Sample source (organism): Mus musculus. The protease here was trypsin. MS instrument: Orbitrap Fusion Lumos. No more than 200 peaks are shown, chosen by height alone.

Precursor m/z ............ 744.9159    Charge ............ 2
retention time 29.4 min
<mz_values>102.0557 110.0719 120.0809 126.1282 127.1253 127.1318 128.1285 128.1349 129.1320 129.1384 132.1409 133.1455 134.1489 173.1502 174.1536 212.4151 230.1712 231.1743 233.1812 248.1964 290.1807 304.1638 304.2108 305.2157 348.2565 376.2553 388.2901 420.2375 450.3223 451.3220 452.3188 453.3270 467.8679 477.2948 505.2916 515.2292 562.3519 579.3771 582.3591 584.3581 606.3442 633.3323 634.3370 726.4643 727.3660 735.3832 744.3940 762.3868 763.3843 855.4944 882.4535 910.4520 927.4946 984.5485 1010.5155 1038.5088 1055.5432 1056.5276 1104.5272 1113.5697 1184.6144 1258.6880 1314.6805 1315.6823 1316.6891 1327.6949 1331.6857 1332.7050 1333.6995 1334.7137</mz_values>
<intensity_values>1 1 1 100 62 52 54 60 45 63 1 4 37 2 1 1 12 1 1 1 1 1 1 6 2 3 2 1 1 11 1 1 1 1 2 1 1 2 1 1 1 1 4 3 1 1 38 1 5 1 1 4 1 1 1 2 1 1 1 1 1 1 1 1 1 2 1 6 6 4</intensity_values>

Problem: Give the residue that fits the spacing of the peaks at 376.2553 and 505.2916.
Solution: Observed difference: 129.0363. Matching residue: glutamate (E). Residue mass: 129.0426.

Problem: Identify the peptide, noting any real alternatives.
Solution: [TMTpro]-AEEEFQK[TMTpro] (high)

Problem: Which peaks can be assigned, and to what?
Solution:
451.32: y1
579.38: y2
726.46: y3
855.49: y4
984.55: y5
1113.57: y6
376.26: b1
505.29: b2
634.34: b3
763.38: b4
910.45: b5
1038.51: b6
562.35: y2-NH3
348.26: a1
477.29: a2
606.34: a3
735.38: a4
882.45: a5
1010.52: a6
102.06: imm E
120.08: imm F
305.22: whole tag
126.13: reporter
127.13: reporter
127.13: reporter
128.13: reporter
128.13: reporter
129.13: reporter
129.14: reporter
132.14: reporter
133.15: reporter
134.15: reporter

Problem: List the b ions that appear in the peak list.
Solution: b1, b2, b3, b4, b5 and b6.